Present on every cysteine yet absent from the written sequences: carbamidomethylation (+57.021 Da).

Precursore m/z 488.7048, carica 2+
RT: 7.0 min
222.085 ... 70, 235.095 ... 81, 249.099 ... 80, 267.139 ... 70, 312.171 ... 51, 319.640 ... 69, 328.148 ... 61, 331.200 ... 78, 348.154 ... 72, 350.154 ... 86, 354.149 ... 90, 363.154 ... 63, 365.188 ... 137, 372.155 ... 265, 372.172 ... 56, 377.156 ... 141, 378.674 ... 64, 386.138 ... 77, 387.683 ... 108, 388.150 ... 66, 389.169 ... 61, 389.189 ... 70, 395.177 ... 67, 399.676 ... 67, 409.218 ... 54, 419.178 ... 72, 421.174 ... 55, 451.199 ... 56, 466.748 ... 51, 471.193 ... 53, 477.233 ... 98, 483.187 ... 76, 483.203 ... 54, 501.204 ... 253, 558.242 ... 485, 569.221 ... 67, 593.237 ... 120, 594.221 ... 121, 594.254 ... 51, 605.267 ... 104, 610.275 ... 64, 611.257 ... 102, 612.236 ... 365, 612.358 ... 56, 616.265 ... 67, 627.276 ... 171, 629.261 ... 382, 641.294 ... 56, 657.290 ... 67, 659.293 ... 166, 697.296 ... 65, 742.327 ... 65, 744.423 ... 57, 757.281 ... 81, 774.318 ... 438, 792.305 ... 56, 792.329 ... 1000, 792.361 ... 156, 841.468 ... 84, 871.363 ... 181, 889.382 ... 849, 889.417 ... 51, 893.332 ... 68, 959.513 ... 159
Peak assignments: {"235.095": "y2 +TD", "372.155": "y3 +H", "501.204": "y4 +E", "629.261": "y5 +Q", "792.329": "y6 +Y", "889.382": "y7 +P", "348.154": "b3 +SPY", "605.267": "b5 +QE", "742.327": "b6 +H", "354.149": "y3-H2O", "483.187": "y4-H2O", "611.257": "y5-H2O", "612.236": "y5-NH3", "774.318": "y6-H2O", "388.150": "y6-NH3^2+", "871.363": "y7-H2O", "363.154": "b6-NH3^2+", "389.189": "internal PYQ", "421.174": "internal YQE", "558.242": "internal YQEH"}
Sequence: SPYQEHTD (99%)
Mods: none
Monoisotopic mass: 975.3934 Da
Precursor error: +1.7 ppm
Termini: one end was not made by the enzyme
Stretches of unproven order: T7-D8

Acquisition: The specimen is from Arabidopsis thaliana. Sample conditions: material: seedlings; time: 10 days; extract: anti-GFP immunoprecipitation. The peptides result from digestion with trypsin. Instrument = timsTOF Pro; fragmentation = CID.